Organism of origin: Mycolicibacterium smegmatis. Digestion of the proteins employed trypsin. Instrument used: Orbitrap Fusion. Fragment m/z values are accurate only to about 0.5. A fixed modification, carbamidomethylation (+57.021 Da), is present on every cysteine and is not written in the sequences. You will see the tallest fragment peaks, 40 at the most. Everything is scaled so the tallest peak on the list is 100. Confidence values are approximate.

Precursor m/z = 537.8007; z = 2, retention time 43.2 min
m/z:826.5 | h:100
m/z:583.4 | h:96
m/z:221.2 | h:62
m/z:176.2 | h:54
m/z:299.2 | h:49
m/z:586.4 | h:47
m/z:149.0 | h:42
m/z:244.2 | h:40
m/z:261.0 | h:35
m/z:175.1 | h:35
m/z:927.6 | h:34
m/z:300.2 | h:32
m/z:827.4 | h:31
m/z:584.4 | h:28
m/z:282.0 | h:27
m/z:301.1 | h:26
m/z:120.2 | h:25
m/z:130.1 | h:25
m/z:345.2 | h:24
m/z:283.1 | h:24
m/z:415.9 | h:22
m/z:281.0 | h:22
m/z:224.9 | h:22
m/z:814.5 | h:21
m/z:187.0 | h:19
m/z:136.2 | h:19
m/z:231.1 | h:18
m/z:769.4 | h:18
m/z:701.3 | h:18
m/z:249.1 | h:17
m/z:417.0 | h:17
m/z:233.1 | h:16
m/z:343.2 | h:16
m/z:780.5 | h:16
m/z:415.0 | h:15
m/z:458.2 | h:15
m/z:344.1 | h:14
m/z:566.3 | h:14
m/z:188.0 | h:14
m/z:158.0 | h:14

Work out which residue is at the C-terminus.
That is arginine (R).

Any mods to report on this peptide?
None.

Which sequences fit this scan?
FTGGEPLVVR, 0.99

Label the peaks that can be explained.
- 826.5: y8
- 583.4: y5
- 221.2: a2
- 175.1: y1
- 927.6: y9
- 827.4: y8 isotope
- 584.4: y5 isotope
- 345.2: b4-H2O
- 231.1: b2-H2O
- 769.4: y7
- 249.1: b2
- 566.3: y5-NH3
- 158.0: y1-NH3